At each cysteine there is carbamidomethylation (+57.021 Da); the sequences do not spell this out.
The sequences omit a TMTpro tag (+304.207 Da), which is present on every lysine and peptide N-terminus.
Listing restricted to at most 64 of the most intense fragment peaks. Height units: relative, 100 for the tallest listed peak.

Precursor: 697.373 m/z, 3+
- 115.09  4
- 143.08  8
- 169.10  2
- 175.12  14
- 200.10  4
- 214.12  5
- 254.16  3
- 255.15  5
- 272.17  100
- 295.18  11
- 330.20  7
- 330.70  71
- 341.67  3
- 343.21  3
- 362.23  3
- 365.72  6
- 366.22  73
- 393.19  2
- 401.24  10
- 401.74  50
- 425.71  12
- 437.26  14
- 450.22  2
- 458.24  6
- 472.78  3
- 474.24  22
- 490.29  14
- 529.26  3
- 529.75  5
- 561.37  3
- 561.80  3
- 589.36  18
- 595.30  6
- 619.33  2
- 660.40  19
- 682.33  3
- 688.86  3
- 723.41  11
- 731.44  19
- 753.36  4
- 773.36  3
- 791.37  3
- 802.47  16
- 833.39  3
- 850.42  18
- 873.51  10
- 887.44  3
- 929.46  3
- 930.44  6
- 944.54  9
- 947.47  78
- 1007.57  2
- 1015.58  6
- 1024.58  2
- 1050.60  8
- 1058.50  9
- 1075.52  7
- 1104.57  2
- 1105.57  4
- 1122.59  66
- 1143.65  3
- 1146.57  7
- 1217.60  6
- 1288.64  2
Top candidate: GQVAAAAAAQPPASHGPER
Chance of being right: 0.65
Not ruled out: GQVAAAAAAQPPASHGEPR (prob. 0.35)
Two adjacent residues could be the other way round.
Measured neutral mass: 2089.097 Da
Fragment assignments (best match):
115.09 → int(AA-CO)
143.08 → int(AA)
169.10 → int(PA)
175.12 → y1
200.10 → int(AQ)
214.12 → int(AAA)
341.67 → y6++
362.23 → b1
393.19 → int(PASH)
425.71 → y8++
458.24 → y4
474.24 → y9++
490.29 → b2
529.26 → y10-H2O++
529.75 → y10-NH3++
561.37 → a3
589.36 → b3
595.30 → y5
660.40 → b4
682.33 → y6
731.44 → b5
753.36 → y7
802.47 → b6
833.39 → y8-NH3
850.42 → y8
873.51 → b7
929.46 → y9-H2O
930.44 → y9-NH3
944.54 → b8
947.47 → y9
1015.58 → b9
1058.50 → y10-NH3
1075.52 → y10
1143.65 → b10
1146.57 → y11
1217.60 → y12
1288.64 → y13

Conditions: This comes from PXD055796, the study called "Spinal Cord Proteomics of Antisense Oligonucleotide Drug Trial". The sample material stems from Homo sapiens. Recorded for this sample: run type: fraction series; material: spinal cord tissue; extract: high-pH reversed-phase peptide fraction; fraction: 62. The proteins had been digested by trypsin. Fragmentation was carried out by HCD, with Orbitrap Astral as the instrument.